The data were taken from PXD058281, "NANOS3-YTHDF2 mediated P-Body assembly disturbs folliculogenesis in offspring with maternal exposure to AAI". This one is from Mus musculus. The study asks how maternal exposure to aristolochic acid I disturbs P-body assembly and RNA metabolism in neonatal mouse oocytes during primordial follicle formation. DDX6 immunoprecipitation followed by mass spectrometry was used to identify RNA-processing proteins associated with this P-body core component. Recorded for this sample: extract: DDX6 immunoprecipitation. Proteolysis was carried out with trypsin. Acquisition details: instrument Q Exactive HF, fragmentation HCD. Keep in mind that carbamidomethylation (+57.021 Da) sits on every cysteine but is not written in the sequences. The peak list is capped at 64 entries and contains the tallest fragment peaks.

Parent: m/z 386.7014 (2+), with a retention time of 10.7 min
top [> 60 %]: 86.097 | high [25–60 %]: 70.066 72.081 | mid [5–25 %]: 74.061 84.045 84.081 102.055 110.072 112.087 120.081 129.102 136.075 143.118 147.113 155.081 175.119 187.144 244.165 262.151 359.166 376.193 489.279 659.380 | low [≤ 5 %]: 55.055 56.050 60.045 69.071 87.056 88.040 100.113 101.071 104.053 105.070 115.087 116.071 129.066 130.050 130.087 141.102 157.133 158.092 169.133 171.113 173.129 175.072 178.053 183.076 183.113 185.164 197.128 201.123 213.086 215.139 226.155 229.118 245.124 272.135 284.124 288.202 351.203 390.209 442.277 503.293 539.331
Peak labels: 86.097 immonium L/I; 70.066 immonium P; 175.119 y1; 376.193 y3; 262.151 y2; 112.087 immonium R-NH3; 359.166 y3-NH3; 489.279 y4; 158.092 y1-NH3; 245.124 y2-NH3; 88.040 a1; 60.045 immonium S; 87.056 immonium N; 213.086 b2; 284.124 b3
Assignment: DPAINSR
Estimated probability: 0.95
Mods: none | Chemical formula: C31H53N11O12 | Matched intensity: 44% | Backbone bonds with an ion: 5 of 6 | From protein: Cardiac-enriched FHL2-interacting protein (CEFIP, D3Z1D3) | Position in protein: 575-581 | Organism: Mus musculus | Precursor neutral mass: 771.388 Da | Order taken from the database: D1-P2